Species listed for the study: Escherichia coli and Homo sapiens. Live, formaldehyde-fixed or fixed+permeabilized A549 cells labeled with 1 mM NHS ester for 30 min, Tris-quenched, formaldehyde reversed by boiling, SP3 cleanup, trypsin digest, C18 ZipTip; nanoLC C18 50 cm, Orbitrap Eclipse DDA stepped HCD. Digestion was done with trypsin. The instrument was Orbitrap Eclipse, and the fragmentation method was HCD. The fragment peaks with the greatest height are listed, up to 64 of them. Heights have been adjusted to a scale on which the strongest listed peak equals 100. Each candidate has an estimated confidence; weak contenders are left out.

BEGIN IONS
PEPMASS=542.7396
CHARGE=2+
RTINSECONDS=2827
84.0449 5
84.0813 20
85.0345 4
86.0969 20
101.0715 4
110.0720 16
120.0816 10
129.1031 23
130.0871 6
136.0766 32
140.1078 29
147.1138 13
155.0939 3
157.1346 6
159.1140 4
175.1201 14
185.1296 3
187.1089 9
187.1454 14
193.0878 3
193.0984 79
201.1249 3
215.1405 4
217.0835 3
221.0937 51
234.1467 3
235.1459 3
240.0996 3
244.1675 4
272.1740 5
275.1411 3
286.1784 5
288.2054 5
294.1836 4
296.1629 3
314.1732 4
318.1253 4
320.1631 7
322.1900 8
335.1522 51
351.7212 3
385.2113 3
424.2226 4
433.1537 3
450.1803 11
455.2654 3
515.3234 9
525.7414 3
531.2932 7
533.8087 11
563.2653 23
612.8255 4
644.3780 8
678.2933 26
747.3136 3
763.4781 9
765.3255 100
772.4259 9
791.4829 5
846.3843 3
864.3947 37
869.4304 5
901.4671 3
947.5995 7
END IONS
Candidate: GYVSDIDC(cam)R
ID confidence: 0.99
Chemical formula: C44H69N13O17S | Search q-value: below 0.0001 | Precursor neutral mass: 1083.465 Da | Order taken from the database: G1-Y2
Peak annotations:
175.1201 → y1
335.1522 → y2
450.1803 → y3
563.2653 → y4
678.2933 → y5
765.3255 → y6
864.3947 → y7
221.0937 → b2
320.1631 → b3
318.1253 → y2-NH3
433.1537 → y3-NH3
747.3136 → y6-H2O
846.3843 → y7-H2O
193.0984 → a2
159.1140 → internal-VS-CO
187.1089 → internal-VS
86.0969 → imm. L/I
136.0766 → imm. Y